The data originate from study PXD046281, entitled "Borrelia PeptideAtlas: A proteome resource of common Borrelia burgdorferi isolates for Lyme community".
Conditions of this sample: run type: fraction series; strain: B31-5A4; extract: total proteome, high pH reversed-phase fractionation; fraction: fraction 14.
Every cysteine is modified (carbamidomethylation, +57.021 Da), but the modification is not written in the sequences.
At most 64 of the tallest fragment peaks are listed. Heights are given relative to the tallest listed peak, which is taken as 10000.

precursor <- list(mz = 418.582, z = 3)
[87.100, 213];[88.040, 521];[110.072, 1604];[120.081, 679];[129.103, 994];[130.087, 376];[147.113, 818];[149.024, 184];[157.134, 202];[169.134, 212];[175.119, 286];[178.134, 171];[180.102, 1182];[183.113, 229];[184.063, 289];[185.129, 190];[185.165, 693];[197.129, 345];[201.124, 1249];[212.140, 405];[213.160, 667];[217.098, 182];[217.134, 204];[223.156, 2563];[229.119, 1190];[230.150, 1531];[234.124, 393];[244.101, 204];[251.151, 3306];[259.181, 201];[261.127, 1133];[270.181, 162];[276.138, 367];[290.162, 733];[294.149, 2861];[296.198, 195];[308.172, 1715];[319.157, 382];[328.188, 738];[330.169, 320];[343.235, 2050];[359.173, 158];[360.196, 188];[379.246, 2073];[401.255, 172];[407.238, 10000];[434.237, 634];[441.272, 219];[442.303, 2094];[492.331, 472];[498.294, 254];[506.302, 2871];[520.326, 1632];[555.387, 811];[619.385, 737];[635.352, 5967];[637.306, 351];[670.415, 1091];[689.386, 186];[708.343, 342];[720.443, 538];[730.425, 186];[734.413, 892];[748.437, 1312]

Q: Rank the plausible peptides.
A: HIGVIDLVLM(+15.99)K (prob. 0.99)

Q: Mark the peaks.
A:
mz,ion
407.24,b4
635.35,b6
251.15,b2
506.30,y4
294.15,y2
223.16,a2
442.30,y4-CH4SO
379.25,a4
343.24,y3-CH4SO
308.17,b3
520.33,b5
110.07,H immonium
230.15,y2-CH4SO
748.44,b7
201.12,ID-CO internal
229.12,ID internal
261.13,LM(+15.99) internal
670.42,y6-CH4SO
129.10,y1-H2O
734.41,y6
147.11,y1
555.39,y5-CH4SO
328.19,VID internal
619.39,y5
290.16,b3-H2O
185.17,VI-CO internal
213.16,VI internal
720.44,a7
88.04,D immonium
492.33,a5
130.09,y1-NH3
276.14,y2-H2O
441.27,VIDL internal
360.20,VLM(+15.99) internal
730.43,b7-H2O
270.18,IGV internal

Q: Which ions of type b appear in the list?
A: b2, b3, b4, b5, b6 and b7.

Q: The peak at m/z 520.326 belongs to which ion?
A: The ion at m/z 520.326 is b5, corresponding to the first 5 residues (HIGVI), charge 1+.